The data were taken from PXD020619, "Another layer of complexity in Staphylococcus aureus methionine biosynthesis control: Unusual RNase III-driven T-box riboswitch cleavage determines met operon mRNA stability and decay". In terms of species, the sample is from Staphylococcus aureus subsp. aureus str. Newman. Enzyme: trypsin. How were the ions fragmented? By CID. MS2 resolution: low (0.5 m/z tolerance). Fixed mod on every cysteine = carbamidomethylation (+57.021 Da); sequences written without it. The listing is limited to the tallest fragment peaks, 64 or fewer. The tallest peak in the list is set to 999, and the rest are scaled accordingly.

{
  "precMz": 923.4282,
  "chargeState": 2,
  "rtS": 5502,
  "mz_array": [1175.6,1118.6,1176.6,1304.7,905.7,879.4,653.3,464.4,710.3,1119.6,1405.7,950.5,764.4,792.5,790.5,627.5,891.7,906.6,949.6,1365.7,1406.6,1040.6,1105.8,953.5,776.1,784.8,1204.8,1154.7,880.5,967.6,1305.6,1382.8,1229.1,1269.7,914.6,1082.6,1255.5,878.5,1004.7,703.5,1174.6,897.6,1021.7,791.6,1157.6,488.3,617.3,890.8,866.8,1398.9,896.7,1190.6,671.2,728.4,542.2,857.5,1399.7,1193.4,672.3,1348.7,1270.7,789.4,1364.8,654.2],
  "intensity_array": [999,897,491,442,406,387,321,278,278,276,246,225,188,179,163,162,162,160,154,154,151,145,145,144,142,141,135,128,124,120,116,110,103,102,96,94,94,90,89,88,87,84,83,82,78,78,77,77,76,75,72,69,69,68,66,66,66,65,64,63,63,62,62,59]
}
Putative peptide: FNGEEDNSYYYPVIK(+8.01) [0.99]
Modified residues: a heavy SILAC label on K15
Monoisotopic mass: 1844.8348 Da
Error: +3.8 ppm
Intensity explained: 18%
Bonds covered: 9 of 14
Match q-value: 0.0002
Observed mass: 1844.842 Da
Order not fixed by the main ion series: F1-G3, P12-K15
Fragment matches: 464.4 is y4+, 627.5 is y5+, 764.4 is y12++, 789.4 is b7-NH3+, 790.5 is y6+, 791.6 is y6+ M+1, 914.6 is precursor-H2O++, 953.5 is y7+, 1040.6 is y8+, 1154.7 is y9+, 1269.7 is y10+, 1270.7 is y10+ M+1, 1365.7 is b11-NH3+, 1398.9 is y11+, 1399.7 is y11+ M+1